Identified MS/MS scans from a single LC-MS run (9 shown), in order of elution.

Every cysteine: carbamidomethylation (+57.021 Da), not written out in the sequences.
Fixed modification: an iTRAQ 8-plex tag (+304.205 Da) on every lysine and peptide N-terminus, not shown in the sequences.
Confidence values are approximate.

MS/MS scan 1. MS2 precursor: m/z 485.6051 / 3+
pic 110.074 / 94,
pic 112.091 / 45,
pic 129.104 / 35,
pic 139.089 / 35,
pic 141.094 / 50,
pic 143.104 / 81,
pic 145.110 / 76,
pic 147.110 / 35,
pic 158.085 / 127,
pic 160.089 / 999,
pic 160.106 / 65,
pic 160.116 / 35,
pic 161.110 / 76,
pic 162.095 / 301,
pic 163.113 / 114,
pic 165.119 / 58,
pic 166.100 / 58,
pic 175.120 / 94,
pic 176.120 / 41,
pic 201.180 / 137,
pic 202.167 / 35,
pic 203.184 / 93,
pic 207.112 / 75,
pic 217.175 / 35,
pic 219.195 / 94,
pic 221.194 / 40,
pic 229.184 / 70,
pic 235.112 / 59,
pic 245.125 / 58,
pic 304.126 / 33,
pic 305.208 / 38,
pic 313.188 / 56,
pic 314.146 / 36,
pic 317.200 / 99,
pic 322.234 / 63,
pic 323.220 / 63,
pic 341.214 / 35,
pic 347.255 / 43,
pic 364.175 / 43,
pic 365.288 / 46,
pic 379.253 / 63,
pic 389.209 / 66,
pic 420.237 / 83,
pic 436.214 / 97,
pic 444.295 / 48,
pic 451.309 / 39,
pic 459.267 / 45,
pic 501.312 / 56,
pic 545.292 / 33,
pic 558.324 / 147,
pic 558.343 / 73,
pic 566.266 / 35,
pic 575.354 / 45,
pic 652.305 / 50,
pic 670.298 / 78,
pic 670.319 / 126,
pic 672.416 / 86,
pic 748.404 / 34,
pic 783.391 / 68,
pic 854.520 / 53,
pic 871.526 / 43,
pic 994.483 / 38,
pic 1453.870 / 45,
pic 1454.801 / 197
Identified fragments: 175.120 y1 | 245.125 y2-NH3 | 436.214 y4 | 501.312 b2-NH3 | 558.324 b3-NH3 | 566.266 y5-NH3 | 575.354 b3 | 652.305 y6-H2O | 670.319 y6 | 672.416 b4 | 783.391 y7 | 854.520 b6-H2O | 994.483 y10 | 1454.801 precursor
Proposed peptides:
1. RGGPISFSSSR - near certain, 99%

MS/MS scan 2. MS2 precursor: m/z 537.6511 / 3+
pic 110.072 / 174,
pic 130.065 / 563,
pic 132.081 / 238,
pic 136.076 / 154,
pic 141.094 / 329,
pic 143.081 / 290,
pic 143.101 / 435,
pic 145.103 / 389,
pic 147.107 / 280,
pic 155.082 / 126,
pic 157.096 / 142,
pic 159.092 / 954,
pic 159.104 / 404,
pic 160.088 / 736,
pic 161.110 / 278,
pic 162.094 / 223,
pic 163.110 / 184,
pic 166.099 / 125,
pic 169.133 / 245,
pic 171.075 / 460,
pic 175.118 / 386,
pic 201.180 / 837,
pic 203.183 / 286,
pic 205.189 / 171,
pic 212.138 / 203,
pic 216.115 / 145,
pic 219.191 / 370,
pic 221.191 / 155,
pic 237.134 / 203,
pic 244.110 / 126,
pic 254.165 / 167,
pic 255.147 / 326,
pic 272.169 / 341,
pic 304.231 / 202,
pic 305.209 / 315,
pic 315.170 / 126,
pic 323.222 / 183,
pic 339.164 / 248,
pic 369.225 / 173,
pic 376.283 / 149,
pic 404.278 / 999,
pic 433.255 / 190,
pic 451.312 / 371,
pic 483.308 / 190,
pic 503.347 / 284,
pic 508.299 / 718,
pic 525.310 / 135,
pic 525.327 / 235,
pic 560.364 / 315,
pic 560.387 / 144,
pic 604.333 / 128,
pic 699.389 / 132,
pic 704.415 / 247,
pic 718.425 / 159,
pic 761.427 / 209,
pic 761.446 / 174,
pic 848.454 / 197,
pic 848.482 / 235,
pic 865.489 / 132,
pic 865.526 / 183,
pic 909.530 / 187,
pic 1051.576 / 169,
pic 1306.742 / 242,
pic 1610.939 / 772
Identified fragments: 159.092 imm(W) | 175.118 y1 | 255.147 y2-NH3 | 272.169 y2 | 305.209 intact tag | 376.283 a1 | 404.278 b1 | 433.255 y8++ | 503.347 b2 | 508.299 y4-NH3 | 525.327 y4 | 560.364 b3 | 604.333 y11++ | 704.415 y6-NH3 | 761.446 y7-NH3 | 848.482 y8-NH3 | 865.489 y8 | 1051.576 y9 | 1610.939 precursor
Proposed peptides:
1. VVGWSGPVPRPR - near certain, 99%

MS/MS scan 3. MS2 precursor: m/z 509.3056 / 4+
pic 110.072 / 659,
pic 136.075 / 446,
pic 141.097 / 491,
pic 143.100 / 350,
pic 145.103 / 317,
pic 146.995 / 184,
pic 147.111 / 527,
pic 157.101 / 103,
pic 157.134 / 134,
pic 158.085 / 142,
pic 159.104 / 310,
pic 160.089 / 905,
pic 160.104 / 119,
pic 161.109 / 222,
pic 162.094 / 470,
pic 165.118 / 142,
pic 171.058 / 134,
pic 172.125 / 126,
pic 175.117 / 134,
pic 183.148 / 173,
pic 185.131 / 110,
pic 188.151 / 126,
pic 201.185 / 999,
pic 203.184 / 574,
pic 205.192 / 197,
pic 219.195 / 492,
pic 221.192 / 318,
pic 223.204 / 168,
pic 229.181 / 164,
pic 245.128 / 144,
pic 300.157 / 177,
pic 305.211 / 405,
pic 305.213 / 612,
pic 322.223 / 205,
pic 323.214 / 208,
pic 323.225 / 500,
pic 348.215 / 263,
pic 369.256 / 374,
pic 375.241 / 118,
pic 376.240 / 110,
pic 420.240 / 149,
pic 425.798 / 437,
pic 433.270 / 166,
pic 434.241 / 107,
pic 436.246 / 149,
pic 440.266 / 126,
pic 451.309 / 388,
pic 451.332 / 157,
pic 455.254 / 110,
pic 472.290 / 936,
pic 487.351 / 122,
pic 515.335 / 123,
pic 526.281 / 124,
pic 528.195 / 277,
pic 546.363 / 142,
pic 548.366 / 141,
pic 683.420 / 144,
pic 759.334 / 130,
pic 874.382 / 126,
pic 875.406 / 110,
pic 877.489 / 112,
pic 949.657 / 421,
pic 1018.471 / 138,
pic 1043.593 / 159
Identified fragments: 175.117 y1 | 305.211 intact tag | 369.256 b1++ | 425.798 b2++ | 455.254 y4-NH3 | 472.290 y4 | 949.657 b3
Proposed peptides:
1. KLVIVNGDDPLSR - near certain, 98%

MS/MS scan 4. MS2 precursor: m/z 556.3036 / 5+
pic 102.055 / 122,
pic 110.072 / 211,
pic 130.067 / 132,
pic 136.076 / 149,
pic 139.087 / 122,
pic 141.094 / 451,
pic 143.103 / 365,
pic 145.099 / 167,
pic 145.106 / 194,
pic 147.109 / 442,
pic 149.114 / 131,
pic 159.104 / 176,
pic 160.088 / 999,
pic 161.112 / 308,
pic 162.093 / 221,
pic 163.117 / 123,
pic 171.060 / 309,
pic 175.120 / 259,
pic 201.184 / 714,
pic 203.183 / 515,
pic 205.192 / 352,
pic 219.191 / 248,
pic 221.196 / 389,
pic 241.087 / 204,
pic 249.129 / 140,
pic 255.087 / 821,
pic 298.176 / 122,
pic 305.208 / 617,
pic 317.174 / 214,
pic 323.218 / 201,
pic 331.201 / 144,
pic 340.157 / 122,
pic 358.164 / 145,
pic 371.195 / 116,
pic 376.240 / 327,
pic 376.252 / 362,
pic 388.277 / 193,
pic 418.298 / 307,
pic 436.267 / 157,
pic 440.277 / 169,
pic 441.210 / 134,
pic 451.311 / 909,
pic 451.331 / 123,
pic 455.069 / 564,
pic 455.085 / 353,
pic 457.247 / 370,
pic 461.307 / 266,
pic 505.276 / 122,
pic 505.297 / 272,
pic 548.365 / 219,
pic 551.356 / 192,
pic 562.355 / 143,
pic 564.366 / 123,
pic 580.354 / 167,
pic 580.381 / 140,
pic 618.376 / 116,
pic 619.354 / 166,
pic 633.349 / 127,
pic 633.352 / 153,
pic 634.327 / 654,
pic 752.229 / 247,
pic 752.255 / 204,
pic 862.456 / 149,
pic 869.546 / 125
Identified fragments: 102.055 imm(E) | 376.252 b1 | 451.311 y1 | 505.297 b2 | 562.355 y2-H2O | 580.354 y2 | 634.327 b3 | 862.456 b5
Proposed peptides:
1. AEEIDAKAEEEFNIEK - very likely, 90%

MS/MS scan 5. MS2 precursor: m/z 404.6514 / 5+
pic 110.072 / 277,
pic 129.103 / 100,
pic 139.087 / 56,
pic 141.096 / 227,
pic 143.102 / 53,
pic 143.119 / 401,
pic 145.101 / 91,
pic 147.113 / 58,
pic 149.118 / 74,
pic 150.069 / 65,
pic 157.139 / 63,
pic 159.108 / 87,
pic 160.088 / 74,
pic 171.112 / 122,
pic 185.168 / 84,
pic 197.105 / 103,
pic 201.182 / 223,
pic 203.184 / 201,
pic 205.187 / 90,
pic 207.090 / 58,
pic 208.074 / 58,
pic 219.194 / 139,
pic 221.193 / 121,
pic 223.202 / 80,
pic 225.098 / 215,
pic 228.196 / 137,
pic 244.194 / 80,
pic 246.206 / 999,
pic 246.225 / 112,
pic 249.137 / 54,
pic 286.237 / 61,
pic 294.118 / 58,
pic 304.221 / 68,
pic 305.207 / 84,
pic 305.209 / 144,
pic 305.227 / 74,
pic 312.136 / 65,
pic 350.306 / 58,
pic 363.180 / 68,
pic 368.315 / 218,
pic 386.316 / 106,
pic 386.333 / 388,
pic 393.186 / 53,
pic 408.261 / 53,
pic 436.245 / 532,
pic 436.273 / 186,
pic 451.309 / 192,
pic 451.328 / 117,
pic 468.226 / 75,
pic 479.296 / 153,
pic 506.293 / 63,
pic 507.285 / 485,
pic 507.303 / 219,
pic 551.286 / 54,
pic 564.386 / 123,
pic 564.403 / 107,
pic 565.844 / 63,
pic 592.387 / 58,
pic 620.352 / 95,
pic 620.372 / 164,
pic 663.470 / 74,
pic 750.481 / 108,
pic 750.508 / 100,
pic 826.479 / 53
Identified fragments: 110.072 imm(H) | 305.209 intact tag | 408.261 a1 | 436.245 b1 | 479.296 a2 | 507.285 b2 | 564.403 y2 | 565.844 y8++ | 592.387 a3 | 620.372 b3 | 663.470 y3 | 750.508 y4
Proposed peptides:
1. MALVGLGVSHSVLK - near certain, 99%

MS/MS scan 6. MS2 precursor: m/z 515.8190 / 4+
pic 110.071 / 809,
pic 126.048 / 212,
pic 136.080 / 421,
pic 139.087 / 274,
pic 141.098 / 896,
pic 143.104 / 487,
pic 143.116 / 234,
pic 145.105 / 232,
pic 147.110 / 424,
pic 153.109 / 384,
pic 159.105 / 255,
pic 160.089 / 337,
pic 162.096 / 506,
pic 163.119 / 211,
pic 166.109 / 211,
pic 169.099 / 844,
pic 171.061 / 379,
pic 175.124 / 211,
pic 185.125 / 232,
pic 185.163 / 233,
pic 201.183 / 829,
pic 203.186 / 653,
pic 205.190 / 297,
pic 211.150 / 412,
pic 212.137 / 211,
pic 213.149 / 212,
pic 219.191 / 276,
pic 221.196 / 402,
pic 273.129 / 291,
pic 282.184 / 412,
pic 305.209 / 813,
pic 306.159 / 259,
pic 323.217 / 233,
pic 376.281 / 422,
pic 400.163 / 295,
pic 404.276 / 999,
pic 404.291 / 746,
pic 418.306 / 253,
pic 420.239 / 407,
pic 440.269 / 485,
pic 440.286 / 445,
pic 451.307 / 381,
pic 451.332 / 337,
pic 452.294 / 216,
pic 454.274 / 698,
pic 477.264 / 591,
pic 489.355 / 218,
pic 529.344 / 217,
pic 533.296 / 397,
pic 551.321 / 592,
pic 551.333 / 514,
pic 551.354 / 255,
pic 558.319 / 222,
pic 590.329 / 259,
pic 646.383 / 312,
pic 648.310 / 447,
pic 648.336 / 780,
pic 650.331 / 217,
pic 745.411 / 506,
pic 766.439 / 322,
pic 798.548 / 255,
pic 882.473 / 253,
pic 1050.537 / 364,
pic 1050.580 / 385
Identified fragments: 110.071 imm(H) | 376.281 a1 | 404.276 b1 | 477.264 y5++ | 745.411 y3 | 798.548 b5 | 882.473 y4 | 1050.580 y6
Proposed peptides:
1. VLPALVIPAHYMK - near certain, 98%

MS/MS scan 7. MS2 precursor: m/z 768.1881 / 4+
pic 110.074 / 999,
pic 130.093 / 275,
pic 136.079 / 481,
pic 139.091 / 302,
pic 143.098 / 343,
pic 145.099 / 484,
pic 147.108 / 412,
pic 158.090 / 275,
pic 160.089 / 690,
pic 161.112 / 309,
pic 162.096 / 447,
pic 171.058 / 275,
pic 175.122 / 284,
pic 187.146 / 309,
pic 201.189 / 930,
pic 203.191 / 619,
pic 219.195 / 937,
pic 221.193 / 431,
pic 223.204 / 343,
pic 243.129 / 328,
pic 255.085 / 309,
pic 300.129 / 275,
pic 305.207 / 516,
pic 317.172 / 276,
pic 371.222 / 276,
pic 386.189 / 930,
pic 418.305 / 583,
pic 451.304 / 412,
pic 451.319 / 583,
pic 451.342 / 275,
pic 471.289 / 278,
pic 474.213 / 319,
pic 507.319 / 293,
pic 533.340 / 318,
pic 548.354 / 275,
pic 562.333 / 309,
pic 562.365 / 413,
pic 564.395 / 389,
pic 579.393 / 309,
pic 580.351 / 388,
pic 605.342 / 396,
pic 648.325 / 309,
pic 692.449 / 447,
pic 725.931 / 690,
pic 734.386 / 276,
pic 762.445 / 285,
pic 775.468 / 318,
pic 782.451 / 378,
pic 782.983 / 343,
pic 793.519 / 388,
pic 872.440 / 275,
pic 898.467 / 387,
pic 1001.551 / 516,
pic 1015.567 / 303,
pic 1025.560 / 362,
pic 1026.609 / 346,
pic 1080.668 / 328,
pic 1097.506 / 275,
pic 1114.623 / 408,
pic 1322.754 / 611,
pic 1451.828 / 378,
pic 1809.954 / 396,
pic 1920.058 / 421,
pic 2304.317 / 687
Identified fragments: 451.319 y1 | 605.342 b5++ | 692.449 y3 | 725.931 b7++ | 782.451 b8++ | 793.519 y4 | 1025.560 b12++ | 1080.668 b4 | 1322.754 b6
Proposed peptides:
1. LDDKEIQILEDEVQTLQK - near certain, 98%

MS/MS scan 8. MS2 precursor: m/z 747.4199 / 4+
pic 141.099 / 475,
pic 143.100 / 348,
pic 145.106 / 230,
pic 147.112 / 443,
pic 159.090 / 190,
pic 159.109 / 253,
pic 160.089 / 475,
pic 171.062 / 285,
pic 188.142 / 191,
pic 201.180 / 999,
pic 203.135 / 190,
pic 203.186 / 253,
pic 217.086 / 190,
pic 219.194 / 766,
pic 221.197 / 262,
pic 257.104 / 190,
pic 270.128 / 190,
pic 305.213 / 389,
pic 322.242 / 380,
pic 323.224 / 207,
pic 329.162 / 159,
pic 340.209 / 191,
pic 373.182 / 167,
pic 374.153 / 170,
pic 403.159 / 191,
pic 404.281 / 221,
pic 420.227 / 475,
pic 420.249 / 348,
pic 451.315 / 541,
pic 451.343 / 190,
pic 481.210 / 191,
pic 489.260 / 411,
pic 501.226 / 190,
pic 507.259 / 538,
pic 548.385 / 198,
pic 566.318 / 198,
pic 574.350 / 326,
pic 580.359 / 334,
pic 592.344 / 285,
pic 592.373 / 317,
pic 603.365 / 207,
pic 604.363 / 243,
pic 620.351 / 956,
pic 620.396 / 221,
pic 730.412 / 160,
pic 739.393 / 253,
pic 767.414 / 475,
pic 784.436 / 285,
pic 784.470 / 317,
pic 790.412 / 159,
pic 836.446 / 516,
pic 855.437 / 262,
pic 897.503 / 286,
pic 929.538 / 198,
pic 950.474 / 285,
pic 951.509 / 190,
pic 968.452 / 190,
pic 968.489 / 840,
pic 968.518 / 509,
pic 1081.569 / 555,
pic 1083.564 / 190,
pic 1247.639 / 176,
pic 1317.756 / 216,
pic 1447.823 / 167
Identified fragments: 451.315 y1 | 489.260 b2-H2O | 507.259 b2 | 580.359 y2 | 592.344 a3 | 620.351 b3 | 739.393 y7-NH3++ | 767.414 b4 | 784.436 y4 | 836.446 b5-H2O | 950.474 b6-H2O | 968.489 b6 | 1081.569 b7
Proposed peptides:
1. DSIFSNLIGQLDYKGFEK - very likely, 90%

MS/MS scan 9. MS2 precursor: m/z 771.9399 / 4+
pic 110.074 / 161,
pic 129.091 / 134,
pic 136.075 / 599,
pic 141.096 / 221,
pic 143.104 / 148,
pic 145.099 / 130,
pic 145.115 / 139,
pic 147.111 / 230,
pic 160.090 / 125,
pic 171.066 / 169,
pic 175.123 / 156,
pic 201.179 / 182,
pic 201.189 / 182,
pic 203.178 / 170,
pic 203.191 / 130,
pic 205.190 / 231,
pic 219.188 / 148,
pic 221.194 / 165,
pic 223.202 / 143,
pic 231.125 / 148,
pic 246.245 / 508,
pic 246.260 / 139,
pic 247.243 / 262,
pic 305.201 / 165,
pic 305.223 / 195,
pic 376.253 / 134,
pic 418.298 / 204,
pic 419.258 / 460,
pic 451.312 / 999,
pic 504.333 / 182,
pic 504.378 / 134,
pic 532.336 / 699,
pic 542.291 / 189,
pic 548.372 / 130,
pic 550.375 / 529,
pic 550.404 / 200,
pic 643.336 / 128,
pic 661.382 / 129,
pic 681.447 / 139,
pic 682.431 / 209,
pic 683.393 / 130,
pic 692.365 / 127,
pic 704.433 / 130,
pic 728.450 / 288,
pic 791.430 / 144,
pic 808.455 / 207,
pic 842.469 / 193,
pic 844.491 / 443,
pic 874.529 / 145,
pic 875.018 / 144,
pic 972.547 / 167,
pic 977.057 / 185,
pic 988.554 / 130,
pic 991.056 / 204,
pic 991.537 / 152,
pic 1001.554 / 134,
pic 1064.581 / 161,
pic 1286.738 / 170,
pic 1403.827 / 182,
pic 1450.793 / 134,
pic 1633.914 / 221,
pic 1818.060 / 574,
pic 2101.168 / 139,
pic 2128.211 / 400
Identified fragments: 136.075 imm(Y) | 419.258 b1 | 451.312 y1 | 504.333 a2 | 532.336 b2 | 550.375 y2 | 728.450 b4 | 808.455 b9-H2O++ | 844.491 y4 | 991.056 b12++ | 1001.554 int. PVNEKE | 1064.581 b13++ | 1403.827 b7 | 1633.914 b9 | 1818.060 b11 | 2128.211 b13
Proposed peptides:
1. NIPVNEKETLAYFIYMVK - near certain, 99%

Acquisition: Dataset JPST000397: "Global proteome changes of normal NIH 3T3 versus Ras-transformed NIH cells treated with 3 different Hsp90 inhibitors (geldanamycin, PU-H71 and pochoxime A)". Species of origin: Mus musculus. Recorded for this sample: material: cultured fibroblast cells; time: 24 h treatment; medium: DMEM with 10% fetal bovine serum; mixed in run: normal NIH-3T3 and Ras-transformed NIH-3T3 cells treated with vehicle (DMSO), geldanamycin, PU-H71 or pochoxime A. Digested with trypsin. Note that the instrument was TripleTOF 5600.